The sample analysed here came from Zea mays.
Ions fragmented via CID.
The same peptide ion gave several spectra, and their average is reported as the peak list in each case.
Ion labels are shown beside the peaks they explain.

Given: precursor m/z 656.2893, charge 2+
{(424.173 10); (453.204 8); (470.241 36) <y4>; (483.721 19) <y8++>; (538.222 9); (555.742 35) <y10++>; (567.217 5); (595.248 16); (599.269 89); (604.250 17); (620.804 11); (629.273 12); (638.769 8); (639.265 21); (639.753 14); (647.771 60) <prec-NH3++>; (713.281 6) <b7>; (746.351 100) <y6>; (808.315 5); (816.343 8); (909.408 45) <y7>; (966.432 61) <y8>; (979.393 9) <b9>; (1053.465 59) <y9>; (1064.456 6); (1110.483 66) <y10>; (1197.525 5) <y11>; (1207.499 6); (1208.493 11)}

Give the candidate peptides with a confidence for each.
1. NSGSGYFEHSAR, 0.99

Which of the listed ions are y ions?
y4, y6, y7, y8, y9, y10 and y11.